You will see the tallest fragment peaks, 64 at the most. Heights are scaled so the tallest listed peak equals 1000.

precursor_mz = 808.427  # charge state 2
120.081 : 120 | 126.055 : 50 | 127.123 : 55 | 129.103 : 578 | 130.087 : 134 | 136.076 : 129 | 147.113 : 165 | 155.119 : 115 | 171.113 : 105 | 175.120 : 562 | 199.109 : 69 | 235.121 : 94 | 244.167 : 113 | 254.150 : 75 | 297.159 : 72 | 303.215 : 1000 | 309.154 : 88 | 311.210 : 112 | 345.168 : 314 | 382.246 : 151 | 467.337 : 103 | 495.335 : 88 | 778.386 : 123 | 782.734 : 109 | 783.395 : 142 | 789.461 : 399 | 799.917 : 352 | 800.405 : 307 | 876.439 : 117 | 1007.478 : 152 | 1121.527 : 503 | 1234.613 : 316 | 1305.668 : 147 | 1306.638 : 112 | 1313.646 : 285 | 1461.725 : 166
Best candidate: (+26)-KGVAINMVTEEDKR
Conf.: probable, 85%
Lower-ranked matches: anything else (unlikely, 15%)
Monoisotopic mass: 1614.8399 Da
Matched intensity: 58%
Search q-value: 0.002
Protein match: Eukaryotic initiation factor 4A-I (EIF4A1, P60842)
Protein positions: 369-382
Species: Homo sapiens
Residues the ladder does not order: G2-V3, V8-D12
Identified fragments: 303.215: y2+, 175.120: y1+, 1121.527: y9+, 799.917: precursor-NH3++, 1234.613: y10+, 1313.646: b12+, 1461.725: y13+, 1007.478: y8+, 382.246: b4+, 1305.668: y11+, 876.439: y7+, 155.119: b1+, 311.210: b3+, 171.113: VA internal, 467.337: a5+, 495.335: b5+, 127.123: a1+

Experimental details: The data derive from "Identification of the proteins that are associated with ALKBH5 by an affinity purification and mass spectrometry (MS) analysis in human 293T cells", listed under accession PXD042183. Derived from Homo sapiens. Sample conditions: strain: HEK293T; material: nuclear extract; genotype: overexpression of HA-tagged ALKBH5; treatment: anti-HA affinity purification (bait HA-ALKBH5); medium: DMEM with 10% fetal bovine serum; extract: anti-HA immunoprecipitate, in-gel. The protease used was trypsin. For these measurements the instrument was Q Exactive and fragmentation was done by HCD.